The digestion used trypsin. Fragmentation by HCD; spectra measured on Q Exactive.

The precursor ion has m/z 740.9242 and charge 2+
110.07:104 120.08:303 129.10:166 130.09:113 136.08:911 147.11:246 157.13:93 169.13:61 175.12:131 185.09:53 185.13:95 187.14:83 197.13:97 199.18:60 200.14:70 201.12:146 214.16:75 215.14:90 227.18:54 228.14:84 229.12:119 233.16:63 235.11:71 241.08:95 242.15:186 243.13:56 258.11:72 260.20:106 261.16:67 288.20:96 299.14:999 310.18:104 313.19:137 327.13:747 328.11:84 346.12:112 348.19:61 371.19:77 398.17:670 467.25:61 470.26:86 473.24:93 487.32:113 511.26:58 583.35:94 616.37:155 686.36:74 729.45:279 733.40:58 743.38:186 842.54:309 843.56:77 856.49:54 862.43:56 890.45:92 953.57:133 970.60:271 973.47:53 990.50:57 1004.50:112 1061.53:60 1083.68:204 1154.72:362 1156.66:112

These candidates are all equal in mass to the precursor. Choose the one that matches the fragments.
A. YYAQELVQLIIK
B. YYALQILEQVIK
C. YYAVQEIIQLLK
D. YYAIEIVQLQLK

B

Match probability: 0.99
Fragment matches: a2 299.14, imm(Y) 136.08, b2 327.13, b3 398.17, y10 1154.72, y7 842.54, y6 729.45, y8 970.60, y1 147.11, y9 1083.68, internal LQ 242.15, y1-H2O 129.10, y5 616.37, internal ALQ 313.19, y8-NH3 953.57, y4 487.32, y1-NH3 130.09, y2 260.20, internal AL 185.13, internal AL-CO 157.13, internal LE-CO 215.14, internal QV 228.14, internal LEQ 371.19, internal LQ-CO 214.16, internal EQ 258.11, internal YA 235.11, internal QV-CO 200.14, internal YAL 348.19, internal IL-CO 199.18, b4 511.26, internal LE 243.13, internal IL 227.18